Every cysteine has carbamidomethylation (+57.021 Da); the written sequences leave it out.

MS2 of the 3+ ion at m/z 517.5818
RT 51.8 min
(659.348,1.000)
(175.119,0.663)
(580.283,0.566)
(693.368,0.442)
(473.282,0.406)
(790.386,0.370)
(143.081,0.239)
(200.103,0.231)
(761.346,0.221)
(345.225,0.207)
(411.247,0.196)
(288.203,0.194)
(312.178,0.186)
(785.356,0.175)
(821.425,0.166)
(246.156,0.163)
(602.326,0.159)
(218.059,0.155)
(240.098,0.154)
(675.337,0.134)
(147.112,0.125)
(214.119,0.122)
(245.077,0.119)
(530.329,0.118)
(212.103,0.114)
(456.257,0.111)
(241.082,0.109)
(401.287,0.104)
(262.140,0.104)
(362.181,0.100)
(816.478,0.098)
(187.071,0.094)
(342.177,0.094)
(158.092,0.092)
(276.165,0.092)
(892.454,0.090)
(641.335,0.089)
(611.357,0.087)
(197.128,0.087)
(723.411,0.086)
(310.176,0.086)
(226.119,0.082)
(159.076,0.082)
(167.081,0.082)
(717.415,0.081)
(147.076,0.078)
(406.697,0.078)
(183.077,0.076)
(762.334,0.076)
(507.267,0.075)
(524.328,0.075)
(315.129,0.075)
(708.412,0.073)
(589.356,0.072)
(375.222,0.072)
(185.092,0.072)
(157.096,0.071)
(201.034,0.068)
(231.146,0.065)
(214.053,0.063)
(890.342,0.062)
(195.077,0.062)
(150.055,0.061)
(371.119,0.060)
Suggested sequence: LKEGDSMMGEQVAR
How sure: secure
Modified residues: none
Elemental formula: C62H107N19O23S2
Monoisotopic mass: 1549.7229 Da
Mass error: +0.5 ppm
Explained intensity: 36%
Cleavages seen: 7 of 13
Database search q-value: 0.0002
Source protein: Prostaglandin reductase 1 (Ptgr1, P97584)
Taxon: Rattus norvegicus
Observed mass: 1549.724 Da
Peak annotations:
158.092	y1-NH3
175.119	y1
246.156	y2
315.129	internal-GEQ
345.225	y3
456.257	y4-NH3
473.282	y4
602.326	y5
641.335	y6-H2O
659.348	y6
761.346	b7
790.386	y7

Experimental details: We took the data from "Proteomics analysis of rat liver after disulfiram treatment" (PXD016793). The sample derives from Rattus norvegicus. Experimental condition: strain: Sprague-Dawley; material: liver; treatment: disulfiram; dose: 100 mg/kg body weight; medium: standard diet; time: 12 weeks. Proteins were cut into peptides with trypsin. Instrument: Q Exactive; fragmentation: HCD.